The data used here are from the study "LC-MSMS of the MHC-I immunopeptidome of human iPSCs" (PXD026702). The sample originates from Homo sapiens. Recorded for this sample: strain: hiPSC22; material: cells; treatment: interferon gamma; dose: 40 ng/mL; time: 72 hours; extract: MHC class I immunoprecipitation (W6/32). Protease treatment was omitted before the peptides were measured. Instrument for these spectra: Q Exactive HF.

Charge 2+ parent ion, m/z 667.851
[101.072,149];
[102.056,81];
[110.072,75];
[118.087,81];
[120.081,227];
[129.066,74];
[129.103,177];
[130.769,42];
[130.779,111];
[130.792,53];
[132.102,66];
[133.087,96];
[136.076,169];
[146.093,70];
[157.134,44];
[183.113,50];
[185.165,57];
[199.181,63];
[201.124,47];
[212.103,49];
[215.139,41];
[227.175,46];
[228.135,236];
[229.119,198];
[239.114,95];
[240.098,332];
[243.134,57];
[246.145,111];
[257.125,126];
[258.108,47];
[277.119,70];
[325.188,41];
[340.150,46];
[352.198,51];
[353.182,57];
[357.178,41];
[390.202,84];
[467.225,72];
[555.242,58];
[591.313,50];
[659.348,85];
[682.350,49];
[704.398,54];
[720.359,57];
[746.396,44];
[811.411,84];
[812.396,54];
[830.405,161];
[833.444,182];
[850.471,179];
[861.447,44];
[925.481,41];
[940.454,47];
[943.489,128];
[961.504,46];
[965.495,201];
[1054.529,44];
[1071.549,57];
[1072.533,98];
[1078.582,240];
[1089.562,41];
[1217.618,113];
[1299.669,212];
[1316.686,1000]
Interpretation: QQLDSKFLEQV
Conf.: 99%
Modifications: none; Chemical formula: C59H95N15O20; Bonds covered: 5 of 10; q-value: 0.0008; Organism: Homo sapiens; Observed mass: 1333.687 Da
Peak labels:
118.087  y1
246.145  y2
850.471  y7
965.495  y8
1078.582  y9
257.125  b2
1089.562  b9
1217.618  b10
228.135  y2-H2O
229.119  y2-NH3
357.178  y3-H2O
833.444  y7-NH3
239.114  b2-H2O
240.098  b2-NH3
352.198  b3-H2O
353.182  b3-NH3
467.225  b4-H2O
555.242  b5-NH3
682.350  b6-H2O
830.405  b7-NH3
943.489  b8-NH3
1071.549  b9-H2O
1072.533  b9-NH3
101.072  a1
215.139  LE-CO internal
243.134  LE internal
258.108  EQ internal
390.202  FLE internal
102.056  imm E
120.081  imm F